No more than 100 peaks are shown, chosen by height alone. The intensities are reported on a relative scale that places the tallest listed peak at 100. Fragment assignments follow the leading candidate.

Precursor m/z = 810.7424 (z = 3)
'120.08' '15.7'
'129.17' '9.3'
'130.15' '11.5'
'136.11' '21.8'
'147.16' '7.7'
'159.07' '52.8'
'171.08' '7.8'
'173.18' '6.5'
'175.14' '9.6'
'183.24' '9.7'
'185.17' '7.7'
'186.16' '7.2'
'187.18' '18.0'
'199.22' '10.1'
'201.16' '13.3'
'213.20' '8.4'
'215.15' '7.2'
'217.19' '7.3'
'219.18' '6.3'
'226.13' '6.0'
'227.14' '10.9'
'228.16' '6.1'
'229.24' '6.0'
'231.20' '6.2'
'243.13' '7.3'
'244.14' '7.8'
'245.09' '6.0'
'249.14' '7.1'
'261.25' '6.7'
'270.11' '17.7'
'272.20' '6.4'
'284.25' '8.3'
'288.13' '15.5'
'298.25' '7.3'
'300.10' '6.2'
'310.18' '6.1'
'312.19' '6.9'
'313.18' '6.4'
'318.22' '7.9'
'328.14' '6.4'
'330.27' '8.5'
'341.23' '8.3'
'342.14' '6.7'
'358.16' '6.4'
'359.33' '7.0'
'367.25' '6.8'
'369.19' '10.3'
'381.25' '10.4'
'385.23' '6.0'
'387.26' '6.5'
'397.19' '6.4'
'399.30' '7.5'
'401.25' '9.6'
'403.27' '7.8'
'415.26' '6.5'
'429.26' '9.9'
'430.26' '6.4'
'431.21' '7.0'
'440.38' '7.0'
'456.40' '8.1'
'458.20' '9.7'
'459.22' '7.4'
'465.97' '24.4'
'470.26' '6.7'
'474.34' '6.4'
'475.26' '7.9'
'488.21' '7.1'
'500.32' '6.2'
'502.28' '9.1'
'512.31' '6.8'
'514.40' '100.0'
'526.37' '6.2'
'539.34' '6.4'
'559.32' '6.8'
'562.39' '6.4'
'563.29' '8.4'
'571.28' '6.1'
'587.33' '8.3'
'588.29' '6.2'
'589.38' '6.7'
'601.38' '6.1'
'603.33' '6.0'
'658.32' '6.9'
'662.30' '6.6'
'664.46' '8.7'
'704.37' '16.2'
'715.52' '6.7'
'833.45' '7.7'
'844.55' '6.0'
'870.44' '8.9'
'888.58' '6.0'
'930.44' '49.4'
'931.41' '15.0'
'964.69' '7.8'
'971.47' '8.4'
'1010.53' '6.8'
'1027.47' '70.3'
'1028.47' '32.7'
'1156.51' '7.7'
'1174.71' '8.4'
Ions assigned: y1 at 175.14, y3 at 475.26, y4 at 603.33, y5 at 704.37, y6 at 833.45, y7 at 930.44, y7^2 at 465.97, y8 at 1027.47, y8^2 at 514.40, y11^2 at 715.52, b2 at 187.18, b3 at 288.13, b4 at 387.26, b5 at 458.20, b9 at 888.58, b3-H2O at 270.11, b4-H2O at 369.19, b6-H2O at 587.33, b9-H2O at 870.44, imm. F at 120.08, imm. W at 159.07, y7 iso1 at 931.41, y8 iso1 at 1028.47
Rank 1: GETVAFLGLLDTWPPETQNWR
Confidence: confident, 99%
Could also be: none close
Precursor mass error: +1.6 ppm; Cleavages seen: 13 of 20; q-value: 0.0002; Order taken from the database: G1-E2, F6-L9, D11-W13, N19-W20

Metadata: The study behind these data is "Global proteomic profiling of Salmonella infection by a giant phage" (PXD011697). The sample analysed here came from Salmonella phage SPN3US. Recorded for this sample: material: cells; medium: M9CA medium with glucose. Cleaved with trypsin. Data acquired on Orbitrap Fusion Lumos. Fragment masses are of low resolution, good to about 0.5 m/z.